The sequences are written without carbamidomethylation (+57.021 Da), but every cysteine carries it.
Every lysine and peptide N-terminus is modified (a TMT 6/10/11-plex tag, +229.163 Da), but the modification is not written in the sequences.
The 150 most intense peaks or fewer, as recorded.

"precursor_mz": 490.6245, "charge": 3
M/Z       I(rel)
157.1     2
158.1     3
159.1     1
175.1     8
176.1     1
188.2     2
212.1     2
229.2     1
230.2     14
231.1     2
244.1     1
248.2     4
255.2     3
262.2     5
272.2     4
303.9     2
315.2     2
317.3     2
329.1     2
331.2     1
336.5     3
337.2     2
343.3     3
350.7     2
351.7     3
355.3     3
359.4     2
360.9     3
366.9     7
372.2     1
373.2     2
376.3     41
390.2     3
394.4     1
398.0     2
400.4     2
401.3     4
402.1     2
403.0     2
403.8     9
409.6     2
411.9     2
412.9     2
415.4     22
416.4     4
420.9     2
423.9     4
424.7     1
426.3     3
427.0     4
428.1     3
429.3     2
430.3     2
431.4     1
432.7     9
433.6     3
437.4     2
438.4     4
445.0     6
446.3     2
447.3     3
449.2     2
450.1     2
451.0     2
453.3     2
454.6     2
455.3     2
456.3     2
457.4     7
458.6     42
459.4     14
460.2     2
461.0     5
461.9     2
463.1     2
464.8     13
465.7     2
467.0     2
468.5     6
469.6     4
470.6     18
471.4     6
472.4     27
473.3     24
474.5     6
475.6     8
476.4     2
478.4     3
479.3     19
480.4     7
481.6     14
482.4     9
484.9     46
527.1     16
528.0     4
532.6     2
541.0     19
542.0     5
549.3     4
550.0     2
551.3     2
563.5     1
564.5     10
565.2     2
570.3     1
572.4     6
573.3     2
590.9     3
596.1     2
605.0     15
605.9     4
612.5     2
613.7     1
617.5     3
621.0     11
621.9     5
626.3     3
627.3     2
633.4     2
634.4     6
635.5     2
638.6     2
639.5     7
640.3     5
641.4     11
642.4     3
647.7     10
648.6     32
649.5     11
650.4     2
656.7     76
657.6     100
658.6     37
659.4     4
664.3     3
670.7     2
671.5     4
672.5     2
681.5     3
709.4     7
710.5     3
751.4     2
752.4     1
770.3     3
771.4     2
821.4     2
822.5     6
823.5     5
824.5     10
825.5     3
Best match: LKENHQSR, 0.99
Formula: C57[13C]8H110N18[15N]2O18
Calculated monoisotopic mass: 1468.8516 Da
Explained intensity: 21%
Source protein: U3 small nucleolar RNA-associated protein 14 homolog A (UTP14A, Q9BVJ6)
Protein positions: 467-474
Organism: Homo sapiens
Observed mass: 1468.852 Da
Ions assigned: 175.1 = y1 | 262.2 = y2 | 343.3 = b1 | 390.2 = y3 | 403.8 = b6³⁺ | 415.4 = b3²⁺ | 432.7 = b7³⁺ | 472.4 = b4²⁺ | 484.9 = prec-H2O³⁺ | 541.0 = b5²⁺ | 564.5 = y7²⁺ | 605.0 = b6²⁺ | 641.4 = y5 | 642.4 = y5 M+1 | 648.6 = b7²⁺ | 770.3 = y6

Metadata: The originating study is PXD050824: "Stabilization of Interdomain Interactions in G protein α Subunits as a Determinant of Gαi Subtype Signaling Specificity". Sample source (organism): Homo sapiens. The digest was prepared with trypsin. MS2 spectra: CID, acquired on Orbitrap Fusion. Low-resolution MS/MS; allow 0.5 m/z on fragment masses.